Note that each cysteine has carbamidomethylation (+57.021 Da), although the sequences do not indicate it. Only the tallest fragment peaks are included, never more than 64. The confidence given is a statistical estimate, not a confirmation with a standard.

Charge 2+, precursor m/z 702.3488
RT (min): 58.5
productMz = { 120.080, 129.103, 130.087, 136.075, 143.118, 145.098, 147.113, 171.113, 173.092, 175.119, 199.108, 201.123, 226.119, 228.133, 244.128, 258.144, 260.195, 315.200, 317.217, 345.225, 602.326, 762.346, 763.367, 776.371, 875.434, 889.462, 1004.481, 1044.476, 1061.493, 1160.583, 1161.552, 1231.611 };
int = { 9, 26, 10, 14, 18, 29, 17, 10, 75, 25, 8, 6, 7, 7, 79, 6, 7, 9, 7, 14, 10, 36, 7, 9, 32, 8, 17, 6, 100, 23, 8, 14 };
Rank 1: TAAVGEICQEGLR (0.99)
Modifications: only the fixed ones
Molecular formula: C57H98N18O21S
Matched intensity: 77%
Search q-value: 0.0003
Order taken from the database: T1-A2, Q9-E10, G11-L12
Peak annotations:
int AV-28 143.118
a2 145.098
int AV 171.113
b2 173.092
y1 175.119
b3-18 226.119
int AVG 228.133
b3 244.128
y3 345.225
y5 602.326
y6 762.346
y7 875.434
y8 1004.481
y9-17 1044.476
y9 1061.493
y10 1160.583
y11 1231.611

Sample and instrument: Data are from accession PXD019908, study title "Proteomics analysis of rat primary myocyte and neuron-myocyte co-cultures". Origin (species): Rattus norvegicus. Experimental condition: material: neonatal cardiomyocyte and sympathetic neuron co-culture cells; treatment: co-culture with sympathetic stellate neurons. Protein cleavage by trypsin. The experiment used Q Exactive as its mass spectrometer.